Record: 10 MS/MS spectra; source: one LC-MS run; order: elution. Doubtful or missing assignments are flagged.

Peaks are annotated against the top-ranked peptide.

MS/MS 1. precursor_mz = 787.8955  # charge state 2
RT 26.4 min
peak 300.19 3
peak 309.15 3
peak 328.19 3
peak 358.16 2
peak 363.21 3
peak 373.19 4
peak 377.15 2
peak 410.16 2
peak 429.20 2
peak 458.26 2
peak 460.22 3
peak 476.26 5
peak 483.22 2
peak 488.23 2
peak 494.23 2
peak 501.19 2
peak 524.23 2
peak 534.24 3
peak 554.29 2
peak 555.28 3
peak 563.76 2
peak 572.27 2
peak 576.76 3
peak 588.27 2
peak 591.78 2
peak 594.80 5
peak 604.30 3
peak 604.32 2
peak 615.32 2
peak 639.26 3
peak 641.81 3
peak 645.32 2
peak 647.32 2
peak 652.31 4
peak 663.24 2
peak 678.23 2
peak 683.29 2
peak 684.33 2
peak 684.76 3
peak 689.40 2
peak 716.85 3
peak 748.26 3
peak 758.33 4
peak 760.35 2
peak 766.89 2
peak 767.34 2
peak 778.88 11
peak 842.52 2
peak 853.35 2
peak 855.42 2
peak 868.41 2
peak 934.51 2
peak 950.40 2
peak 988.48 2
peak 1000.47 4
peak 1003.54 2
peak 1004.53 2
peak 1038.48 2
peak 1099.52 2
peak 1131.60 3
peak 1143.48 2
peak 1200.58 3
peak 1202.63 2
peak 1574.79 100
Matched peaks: 476.26 y4; 1003.54 y9; 1131.60 y10; 1202.63 y11; 572.27 b5; 758.33 b7; 1000.47 b9; 1099.52 b10; 1200.58 b11; 458.26 y4-H2O; 591.78 b11-H2O^2; 641.81 b12-NH3^2; 778.88 precursor-H2O^2
What it could be:
1. K[+27.9949]TDAQADEIVTVEK | low
2. KT[+27.9949]DAQADEIVTVEK | very low
3. [+27.9949]-KTDAQADEIVTVEK | very low
Same sequence; the site is what is uncertain.

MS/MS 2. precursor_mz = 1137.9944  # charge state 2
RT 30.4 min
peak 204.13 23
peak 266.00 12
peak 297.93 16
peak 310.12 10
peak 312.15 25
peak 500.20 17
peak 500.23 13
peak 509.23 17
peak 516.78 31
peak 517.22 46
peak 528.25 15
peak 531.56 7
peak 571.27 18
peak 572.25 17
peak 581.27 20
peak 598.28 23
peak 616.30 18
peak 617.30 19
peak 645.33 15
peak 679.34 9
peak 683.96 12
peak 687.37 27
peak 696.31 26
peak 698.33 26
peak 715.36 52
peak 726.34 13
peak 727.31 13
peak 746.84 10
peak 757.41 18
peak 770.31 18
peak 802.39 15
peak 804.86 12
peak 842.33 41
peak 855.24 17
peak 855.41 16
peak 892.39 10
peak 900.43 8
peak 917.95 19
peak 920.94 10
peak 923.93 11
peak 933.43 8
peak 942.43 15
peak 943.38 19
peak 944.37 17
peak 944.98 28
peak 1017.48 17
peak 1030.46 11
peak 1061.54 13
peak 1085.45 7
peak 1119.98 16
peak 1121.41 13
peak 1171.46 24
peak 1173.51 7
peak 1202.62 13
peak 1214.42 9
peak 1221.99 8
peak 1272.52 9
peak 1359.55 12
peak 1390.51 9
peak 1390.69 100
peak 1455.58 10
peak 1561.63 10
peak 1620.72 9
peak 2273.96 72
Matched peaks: 204.13 y2; 727.31 y7; 842.33 y8; 943.38 y9; 1171.46 y11; 1272.52 y12; 1359.55 y13; 517.22 b5; 616.30 b6; 715.36 b7; 802.39 b8; 1455.58 y14-H2O; 500.20 b5-NH3; 598.28 b6-H2O; 698.33 b7-NH3
What it could be:
1. ATTNEVVSNSTPMTN[+0.9840]GGYMN[+0.9840]GK | fairly high
Bonds covered: 11 of 21
Residues the ladder does not order: A1-E5, P12-M13, G16-N20, G21-K22

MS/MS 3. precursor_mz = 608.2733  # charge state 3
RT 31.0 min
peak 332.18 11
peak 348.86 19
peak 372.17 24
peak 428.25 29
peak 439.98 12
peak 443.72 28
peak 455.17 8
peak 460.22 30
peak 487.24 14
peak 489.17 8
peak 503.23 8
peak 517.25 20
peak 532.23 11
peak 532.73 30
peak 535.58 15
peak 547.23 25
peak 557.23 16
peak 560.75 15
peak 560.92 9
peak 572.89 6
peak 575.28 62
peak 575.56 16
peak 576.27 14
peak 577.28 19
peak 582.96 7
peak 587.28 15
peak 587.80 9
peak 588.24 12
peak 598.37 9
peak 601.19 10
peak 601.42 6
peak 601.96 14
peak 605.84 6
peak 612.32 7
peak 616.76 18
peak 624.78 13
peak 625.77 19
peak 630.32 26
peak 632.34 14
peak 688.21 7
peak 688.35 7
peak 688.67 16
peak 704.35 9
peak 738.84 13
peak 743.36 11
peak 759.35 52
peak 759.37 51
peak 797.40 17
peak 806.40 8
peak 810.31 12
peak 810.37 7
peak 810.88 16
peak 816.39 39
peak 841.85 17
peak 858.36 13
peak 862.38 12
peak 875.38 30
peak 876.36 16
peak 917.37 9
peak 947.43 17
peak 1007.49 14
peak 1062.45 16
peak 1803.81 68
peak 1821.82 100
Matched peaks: 575.28 y5; 875.38 y8; 532.23 y10^2; 810.37 y15^2; 517.25 b5; 630.32 b6; 759.37 b7; 816.39 b8; 947.43 b9; 1062.45 b10; 372.17 y7-NH3^2; 858.36 y8-NH3; 588.24 y11-NH3^2; 612.32 b6-H2O; 428.25 internal KDAI; 532.73 y10^2 13C
What it could be:
1. AMKDAIEGMN[+0.9840]GQDLDGR with an M+1 precursor | medium
2. AMKDAIEGMNGQ[+0.9840]DLDGR with an M+1 precursor | very low

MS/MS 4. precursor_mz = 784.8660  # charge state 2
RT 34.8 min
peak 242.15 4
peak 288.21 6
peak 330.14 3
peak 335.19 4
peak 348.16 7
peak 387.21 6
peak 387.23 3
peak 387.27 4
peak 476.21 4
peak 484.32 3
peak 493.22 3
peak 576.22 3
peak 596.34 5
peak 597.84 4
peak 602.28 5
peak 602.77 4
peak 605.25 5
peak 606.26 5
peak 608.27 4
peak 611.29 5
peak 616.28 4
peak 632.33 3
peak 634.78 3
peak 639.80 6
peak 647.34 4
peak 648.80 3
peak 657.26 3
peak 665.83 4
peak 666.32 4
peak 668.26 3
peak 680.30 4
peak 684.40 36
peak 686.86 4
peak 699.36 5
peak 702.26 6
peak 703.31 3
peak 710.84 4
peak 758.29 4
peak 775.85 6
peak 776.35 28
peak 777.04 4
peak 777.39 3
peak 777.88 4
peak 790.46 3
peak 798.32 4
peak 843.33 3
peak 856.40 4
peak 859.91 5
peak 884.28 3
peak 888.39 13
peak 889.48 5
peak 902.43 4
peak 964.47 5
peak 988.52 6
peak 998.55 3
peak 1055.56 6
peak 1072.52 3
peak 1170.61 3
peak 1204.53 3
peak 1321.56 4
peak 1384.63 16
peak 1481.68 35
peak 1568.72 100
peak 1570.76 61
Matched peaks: 335.19 y3; 964.47 y8; 611.29 y10^2; 1384.63 y11; 1481.68 y12; 348.16 b3; 476.21 b4; 605.25 b5; 1321.56 b11; 1204.53 y10-NH3; 602.28 y10-H2O^2; 602.77 y10-NH3^2; 703.31 b12-NH3^2; 775.85 precursor-H2O^2; 776.35 precursor-NH3^2; 1568.72 precursor
What it could be:
1. SPYQEH[+15.9949]TDFLSTK | medium

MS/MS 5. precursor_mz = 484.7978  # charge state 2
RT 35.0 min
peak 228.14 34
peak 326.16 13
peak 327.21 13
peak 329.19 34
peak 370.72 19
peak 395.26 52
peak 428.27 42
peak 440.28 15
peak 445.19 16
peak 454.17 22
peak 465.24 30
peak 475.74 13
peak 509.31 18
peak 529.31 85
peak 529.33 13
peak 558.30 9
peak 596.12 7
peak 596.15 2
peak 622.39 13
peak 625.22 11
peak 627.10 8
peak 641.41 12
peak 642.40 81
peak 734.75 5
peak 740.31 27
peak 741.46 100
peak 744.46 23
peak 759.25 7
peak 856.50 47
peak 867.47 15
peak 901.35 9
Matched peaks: 529.31 y4; 642.40 y5; 741.46 y6; 228.14 b3; 327.21 b4; 440.28 b5
What it could be:
1. GGLVLEPKR | low

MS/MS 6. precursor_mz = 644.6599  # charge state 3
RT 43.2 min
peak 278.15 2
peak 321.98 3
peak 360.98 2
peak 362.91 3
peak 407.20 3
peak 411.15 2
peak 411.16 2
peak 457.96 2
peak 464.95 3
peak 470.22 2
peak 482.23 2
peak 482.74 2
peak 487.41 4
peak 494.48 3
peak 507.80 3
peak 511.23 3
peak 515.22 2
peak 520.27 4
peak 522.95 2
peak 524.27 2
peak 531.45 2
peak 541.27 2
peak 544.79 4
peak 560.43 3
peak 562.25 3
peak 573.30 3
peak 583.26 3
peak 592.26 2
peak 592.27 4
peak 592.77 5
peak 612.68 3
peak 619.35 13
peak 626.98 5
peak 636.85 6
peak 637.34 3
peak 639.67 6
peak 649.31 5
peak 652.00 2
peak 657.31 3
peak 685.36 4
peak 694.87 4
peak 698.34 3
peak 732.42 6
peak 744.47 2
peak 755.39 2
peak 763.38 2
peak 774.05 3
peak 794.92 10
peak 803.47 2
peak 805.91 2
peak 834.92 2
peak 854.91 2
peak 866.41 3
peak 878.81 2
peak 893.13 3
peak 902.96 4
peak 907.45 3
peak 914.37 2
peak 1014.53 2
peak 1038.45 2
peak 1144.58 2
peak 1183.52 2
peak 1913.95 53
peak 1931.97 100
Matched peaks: 278.15 y2; 407.20 y3; 520.27 y4; 619.35 y5; 732.42 y6; 803.47 y7; 524.27 y9^2; 1144.58 y10; 636.85 y11^2; 657.31 b12^2; 763.38 b14^2; 685.36 y12-H2O^2; 1183.52 b11-NH3; 592.26 b11-NH3^2; 698.34 b13-NH3^2
What it could be:
1. QN[+0.9840]TTVDKPEDAIVIEMK | medium
2. Q[+0.9840]NTTVDKPEDAIVIEMK | very low
Same sequence; the site is what is uncertain.
Taxon: Arabidopsis thaliana

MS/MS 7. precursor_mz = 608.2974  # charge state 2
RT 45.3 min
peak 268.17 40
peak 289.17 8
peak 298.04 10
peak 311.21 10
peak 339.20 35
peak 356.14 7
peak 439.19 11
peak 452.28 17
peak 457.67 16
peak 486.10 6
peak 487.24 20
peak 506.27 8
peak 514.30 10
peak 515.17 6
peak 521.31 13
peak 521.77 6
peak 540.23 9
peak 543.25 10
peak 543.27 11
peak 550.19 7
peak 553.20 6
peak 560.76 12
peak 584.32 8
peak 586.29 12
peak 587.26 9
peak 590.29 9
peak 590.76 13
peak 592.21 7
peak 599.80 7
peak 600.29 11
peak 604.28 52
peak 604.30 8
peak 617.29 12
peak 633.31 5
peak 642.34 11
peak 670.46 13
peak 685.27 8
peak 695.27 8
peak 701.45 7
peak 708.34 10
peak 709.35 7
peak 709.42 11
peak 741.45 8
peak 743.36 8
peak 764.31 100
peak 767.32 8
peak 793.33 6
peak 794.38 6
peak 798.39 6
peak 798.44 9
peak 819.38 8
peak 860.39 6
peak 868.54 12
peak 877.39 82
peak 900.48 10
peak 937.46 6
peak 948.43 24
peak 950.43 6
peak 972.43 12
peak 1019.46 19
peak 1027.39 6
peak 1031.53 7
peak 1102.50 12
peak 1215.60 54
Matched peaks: 289.17 y2; 604.28 y4; 764.31 y5; 877.39 y6; 439.19 y6^2; 948.43 y7; 1019.46 y8; 268.17 b3; 339.20 b4; 452.28 b5; 798.39 b7; 587.26 y4-NH3
What it could be:
1. [+26.0157]-LGAAIC[+57.0215]WENR | low
2. [+26.0157]-IGAAIC[+57.0215]WENR | very low
I/L variants: identical fragment masses.

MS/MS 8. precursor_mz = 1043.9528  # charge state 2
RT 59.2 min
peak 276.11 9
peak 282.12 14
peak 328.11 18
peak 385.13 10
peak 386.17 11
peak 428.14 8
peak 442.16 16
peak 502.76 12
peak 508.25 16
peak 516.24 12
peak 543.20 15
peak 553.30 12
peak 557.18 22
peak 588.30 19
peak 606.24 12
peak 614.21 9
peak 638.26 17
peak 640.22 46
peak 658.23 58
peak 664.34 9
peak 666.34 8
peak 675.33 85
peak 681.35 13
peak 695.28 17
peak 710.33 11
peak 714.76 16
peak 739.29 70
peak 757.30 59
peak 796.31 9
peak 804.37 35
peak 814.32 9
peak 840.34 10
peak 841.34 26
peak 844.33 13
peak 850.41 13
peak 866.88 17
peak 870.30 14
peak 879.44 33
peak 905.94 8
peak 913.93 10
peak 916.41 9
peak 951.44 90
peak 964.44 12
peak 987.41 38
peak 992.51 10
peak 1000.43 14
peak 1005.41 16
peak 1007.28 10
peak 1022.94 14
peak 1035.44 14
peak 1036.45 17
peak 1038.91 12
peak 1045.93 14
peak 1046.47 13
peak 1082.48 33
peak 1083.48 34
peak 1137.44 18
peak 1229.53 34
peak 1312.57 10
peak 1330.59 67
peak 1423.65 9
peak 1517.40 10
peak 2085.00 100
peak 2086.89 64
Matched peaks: 588.30 y5; 675.33 y6; 804.37 y7; 951.44 y8; 1082.48 y9; 1229.53 y10; 1330.59 y11; 328.11 b3; 385.13 b4; 442.16 b5; 557.18 b6; 658.23 b7; 757.30 b8; 1005.41 b10; 1312.57 y11-H2O; 640.22 b7-H2O; 739.29 b8-H2O; 840.34 b9-H2O; 987.41 b10-H2O; 1035.44 precursor-NH3^2; 2086.89 precursor; 1083.48 y9 13C
What it could be:
1. [+26.0157]-ADDGGDTVTFMFESPTQDK | fairly high
Bonds covered: 12 of 18
Taxon: Arabidopsis thaliana
Residues the ladder does not order: A1-D3, P15-K19

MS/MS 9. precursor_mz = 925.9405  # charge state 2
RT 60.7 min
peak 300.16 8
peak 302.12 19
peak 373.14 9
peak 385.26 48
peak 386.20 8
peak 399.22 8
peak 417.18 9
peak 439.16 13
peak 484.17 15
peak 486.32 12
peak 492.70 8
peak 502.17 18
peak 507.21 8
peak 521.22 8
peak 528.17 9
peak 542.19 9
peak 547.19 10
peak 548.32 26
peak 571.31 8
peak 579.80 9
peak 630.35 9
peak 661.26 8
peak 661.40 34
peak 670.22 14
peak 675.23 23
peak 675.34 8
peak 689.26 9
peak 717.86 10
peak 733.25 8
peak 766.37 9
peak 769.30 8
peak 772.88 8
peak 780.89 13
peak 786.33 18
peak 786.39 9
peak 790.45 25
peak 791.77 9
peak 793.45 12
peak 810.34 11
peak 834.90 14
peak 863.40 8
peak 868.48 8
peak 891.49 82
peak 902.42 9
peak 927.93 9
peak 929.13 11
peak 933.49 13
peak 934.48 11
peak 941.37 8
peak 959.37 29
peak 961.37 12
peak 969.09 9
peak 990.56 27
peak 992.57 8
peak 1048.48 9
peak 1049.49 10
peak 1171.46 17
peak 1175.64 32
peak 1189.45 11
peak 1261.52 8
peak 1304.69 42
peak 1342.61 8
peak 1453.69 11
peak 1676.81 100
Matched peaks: 385.26 y3; 548.32 y4; 661.40 y5; 790.45 y6; 891.49 y7; 990.56 y8; 1175.64 y10; 1304.69 y11; 733.25 b6; 579.80 y10-NH3^2; 373.14 internal NEE; 386.20 internal GQVT
What it could be:
1. [+27.9949]-M[+15.9949]QNEEGQVTELYIPR | fairly high
Bonds covered: 9 of 14
Taxon: Arabidopsis thaliana
Residues the ladder does not order: M1-E4, I13-R15

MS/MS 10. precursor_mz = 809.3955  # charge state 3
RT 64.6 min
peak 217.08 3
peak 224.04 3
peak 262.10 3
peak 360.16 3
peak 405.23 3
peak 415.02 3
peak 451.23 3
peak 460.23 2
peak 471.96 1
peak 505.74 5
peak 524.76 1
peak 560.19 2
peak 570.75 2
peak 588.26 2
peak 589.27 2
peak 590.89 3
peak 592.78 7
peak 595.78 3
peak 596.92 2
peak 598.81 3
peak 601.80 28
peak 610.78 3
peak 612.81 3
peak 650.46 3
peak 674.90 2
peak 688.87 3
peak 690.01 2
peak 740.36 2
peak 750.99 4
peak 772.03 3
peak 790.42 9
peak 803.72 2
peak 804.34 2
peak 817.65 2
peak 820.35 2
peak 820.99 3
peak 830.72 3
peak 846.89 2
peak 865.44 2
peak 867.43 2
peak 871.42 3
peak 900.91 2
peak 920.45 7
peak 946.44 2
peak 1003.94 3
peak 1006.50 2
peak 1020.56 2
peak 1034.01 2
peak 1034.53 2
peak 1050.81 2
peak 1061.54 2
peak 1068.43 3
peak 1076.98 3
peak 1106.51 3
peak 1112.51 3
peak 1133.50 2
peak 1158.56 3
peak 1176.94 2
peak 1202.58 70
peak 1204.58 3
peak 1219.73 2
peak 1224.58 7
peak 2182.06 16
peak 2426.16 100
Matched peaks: 790.42 y6; 460.23 y7^2; 1202.58 y10; 601.80 y10^2; 1034.01 y18^2; 2182.06 y19; 360.16 b3; 588.26 b5; 804.34 b7; 1224.58 b11; 612.81 b11^2; 1076.98 b19^2; 451.23 y7-H2O^2; 592.78 y10-H2O^2; 867.43 y15-H2O^2; 803.72 precursor-NH3^3; 2426.16 precursor; 217.08 internal SE
What it could be:
1. LMDIDSEHLGIPDAEYH[+15.9949]SIVR | very low

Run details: The sample under study is from Arabidopsis thaliana. Sample details: material: flower buds; genotype: pPCNA1-PCNA1-TagRFP expressing; treatment: pull-down with RFP-Trap; extract: formaldehyde cross-linked RFP-Trap immunoprecipitate. Proteins were digested with trypsin. Instrument = timsTOF Pro 2.